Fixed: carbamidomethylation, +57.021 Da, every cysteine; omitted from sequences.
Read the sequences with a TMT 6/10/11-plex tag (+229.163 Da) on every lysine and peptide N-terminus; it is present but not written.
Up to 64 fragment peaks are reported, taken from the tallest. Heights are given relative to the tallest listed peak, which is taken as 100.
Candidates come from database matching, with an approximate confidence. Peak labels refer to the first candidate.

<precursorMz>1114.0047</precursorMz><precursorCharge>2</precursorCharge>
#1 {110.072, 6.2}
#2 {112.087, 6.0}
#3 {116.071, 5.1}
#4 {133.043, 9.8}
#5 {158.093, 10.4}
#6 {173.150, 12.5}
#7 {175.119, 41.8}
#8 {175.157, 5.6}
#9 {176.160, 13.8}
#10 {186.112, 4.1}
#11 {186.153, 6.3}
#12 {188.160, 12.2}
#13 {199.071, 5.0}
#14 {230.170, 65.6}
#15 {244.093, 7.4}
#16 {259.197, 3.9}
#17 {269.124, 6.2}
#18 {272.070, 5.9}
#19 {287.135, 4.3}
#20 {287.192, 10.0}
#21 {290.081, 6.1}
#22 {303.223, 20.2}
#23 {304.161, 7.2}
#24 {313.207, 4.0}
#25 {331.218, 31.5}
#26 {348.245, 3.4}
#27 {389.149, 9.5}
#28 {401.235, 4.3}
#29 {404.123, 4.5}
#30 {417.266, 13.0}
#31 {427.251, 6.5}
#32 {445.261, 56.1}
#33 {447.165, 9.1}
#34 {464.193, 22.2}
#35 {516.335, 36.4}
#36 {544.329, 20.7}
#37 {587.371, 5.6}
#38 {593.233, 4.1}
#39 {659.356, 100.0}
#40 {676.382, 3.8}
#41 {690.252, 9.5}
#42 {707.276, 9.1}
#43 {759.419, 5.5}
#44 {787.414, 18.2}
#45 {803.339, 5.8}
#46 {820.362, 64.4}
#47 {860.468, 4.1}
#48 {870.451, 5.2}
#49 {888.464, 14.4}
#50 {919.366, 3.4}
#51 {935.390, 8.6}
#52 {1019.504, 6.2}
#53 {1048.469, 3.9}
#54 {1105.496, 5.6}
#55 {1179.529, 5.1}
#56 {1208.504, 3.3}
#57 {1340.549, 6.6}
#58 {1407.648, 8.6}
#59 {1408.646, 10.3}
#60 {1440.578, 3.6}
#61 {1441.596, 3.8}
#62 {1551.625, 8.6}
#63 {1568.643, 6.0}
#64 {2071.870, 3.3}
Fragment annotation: 175.119: y(1); 304.161: y(2); 464.193: y(3); 593.233: y(4); 707.276: y(5); 820.362: y(6); 935.390: y(7); 1048.469: y(8); 1208.504: y(9); 1568.643: y(12); 331.218: b(1); 445.261: b(2); 544.329: b(3); 659.356: b(4); 787.414: b(5); 888.464: b(6); 1019.504: b(7); 1179.529: b(8); 1407.648: b(10); 158.093: y(1)-NH3; 287.135: y(2)-NH3; 447.165: y(3)-NH3; 690.252: y(5)-NH3; 803.339: y(6)-NH3; 1551.625: y(12)-NH3; 427.251: b(2)-H2O; 870.451: b(6)-H2O; 303.223: a(1); 417.266: a(2); 516.335: a(3); 759.419: a(5); 860.468: a(6); 1105.496: p-NH3²⁺; 244.093: int DQ; 272.070: int EC-H2O; 290.081: int EC; 389.149: int CLD; 404.123: int NEC; 112.087: Imm-R-NH3; 133.043: Imm-C(cam); 230.170: cleaved tag; 1408.646: b(10) 13C
ID: TNVDQTMCLDINECER
Chance of being right: 99%
Mods: only the fixed ones
Elemental formula: C85[13C]4H148N25[15N]O34S3
Mass error: +1.4 ppm
Bonds covered: 15 of 15
Organism: Mus musculus

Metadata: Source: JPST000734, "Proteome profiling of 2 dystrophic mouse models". The specimen is from Mus musculus. Sample details: strain: C57BL/6 background; material: tibialis anterior muscle; health: mixed: healthy and Duchenne muscular dystrophy models; multiplexed genotypes: wild type, mdx, mdx52 (3 mice each); fraction: IEF fraction 08. Proteins were cut into peptides with trypsin. The measurements used Q Exactive as the mass spectrometer and HCD for fragmentation.